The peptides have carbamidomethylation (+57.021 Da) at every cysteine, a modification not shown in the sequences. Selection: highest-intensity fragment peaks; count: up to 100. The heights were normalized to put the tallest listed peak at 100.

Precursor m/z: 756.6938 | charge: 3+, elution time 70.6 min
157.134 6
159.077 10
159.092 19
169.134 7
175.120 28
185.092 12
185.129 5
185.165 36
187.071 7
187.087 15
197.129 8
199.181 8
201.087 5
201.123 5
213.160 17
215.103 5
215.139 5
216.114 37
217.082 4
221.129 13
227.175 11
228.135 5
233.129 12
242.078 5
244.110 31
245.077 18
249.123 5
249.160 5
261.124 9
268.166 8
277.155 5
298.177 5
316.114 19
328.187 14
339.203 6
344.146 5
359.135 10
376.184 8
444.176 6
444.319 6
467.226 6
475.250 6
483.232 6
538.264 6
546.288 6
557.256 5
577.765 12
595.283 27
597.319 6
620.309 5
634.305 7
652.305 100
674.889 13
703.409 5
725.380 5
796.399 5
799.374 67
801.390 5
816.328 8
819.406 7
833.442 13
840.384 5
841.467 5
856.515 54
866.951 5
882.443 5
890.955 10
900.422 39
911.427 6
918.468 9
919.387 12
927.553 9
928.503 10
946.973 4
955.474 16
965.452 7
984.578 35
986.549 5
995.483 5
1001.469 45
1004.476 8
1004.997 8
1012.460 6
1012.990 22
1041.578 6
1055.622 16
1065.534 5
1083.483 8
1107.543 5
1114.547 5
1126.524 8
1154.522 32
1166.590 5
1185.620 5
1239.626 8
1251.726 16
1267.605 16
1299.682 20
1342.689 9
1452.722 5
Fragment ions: 175.120 (y1), 467.226 (y3), 538.264 (y4), 595.283 (y5), 652.305 (y6), 799.374 (y7), 900.422 (y8), 1001.469 (y9), 1114.547 (y10), 833.442 (y16(2+)), 890.955 (y17(2+)), 955.474 (y18(2+)), 1012.990 (y19(2+)), 244.110 (b2), 359.135 (b3), 816.328 (b7), 1012.460 (b9), 1083.483 (b10), 1154.522 (b11), 577.765 (b11(2+)), 1267.605 (b12), 634.305 (b12(2+)), 261.124 (y4-NH3(2+)), 620.309 (y12-NH3(2+)), 882.443 (y17-NH3(2+)), 946.973 (y18-NH3(2+)), 1004.476 (y19-NH3(2+)), 216.114 (a2), 1126.524 (a11), 157.134 (AL-CO internal), 169.134 (PV-CO internal), 185.129 (AL internal), 197.129 (PV internal), 215.139 (LT internal), 217.082 (DE-CO internal), 221.129 (TF-CO internal), 245.077 (DE internal), 249.123 (TF internal), 268.166 (PVA internal), 339.203 (PVAA internal), 159.092 (immonium W)
Candidate: GWDEN(deam)GRPVAALTTFGGAYER
Confidence: 99%
Monoisotopic mass: 2267.0607 Da | Precursor mass error: -0.5 ppm | Cleavages seen: 16 of 20 | Taxon: Myxococcus xanthus

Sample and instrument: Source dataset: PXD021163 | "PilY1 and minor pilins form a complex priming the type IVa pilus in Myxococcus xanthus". The sample analysed here came from Myxococcus xanthus DK 1622. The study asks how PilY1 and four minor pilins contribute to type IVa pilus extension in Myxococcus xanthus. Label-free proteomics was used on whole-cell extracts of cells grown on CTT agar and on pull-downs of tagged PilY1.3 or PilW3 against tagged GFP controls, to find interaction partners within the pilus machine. Recorded for this sample: strain: DK1622 derivative. Proteins were proteolysed with trypsin. MS/MS acquired on Q Exactive.